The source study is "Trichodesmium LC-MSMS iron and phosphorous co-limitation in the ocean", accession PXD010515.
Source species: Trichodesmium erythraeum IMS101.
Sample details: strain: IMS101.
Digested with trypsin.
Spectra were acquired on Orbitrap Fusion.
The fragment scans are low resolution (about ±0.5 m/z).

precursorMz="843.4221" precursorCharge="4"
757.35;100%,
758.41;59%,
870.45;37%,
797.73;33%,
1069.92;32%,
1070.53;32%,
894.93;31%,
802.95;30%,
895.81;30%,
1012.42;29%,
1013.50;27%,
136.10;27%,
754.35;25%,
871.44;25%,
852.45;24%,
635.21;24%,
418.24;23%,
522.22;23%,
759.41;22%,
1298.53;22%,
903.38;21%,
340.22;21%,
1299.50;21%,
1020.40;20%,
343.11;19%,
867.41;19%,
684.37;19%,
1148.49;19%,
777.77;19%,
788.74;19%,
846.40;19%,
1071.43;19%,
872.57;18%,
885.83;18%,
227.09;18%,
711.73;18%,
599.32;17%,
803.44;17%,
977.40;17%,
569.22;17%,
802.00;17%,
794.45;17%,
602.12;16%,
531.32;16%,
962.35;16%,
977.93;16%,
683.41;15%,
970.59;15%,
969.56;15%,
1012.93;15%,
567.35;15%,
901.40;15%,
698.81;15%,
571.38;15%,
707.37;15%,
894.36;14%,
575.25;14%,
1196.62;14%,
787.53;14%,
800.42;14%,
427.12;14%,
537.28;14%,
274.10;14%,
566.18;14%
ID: FSLN[Deamidated]GEIIHHYM[Oxidation]GTSTFANYTVLPEISLAK (low) or FSLNGEIIHHYM[Oxidation]GTSTFAN[Deamidated]YTVLPEISLAK (very low)
The fragments leave the site open.
Precursor neutral mass: 3369.659 Da
What each peak is, assuming the first:
ion	m/z
y4	418.24
y5	531.32
y7	757.35
y8	870.45
y9	969.56
y10	1070.53
b10²⁺	575.25
b16²⁺	903.38
b17²⁺	977.40
b18²⁺	1012.93
b19²⁺	1069.92
y8-H2O	852.45
b16-H2O²⁺	894.36
b23-H2O²⁺	1298.53
imm Y	136.10
y7 13C	758.41
y8 13C	871.44
y10 13C	1071.43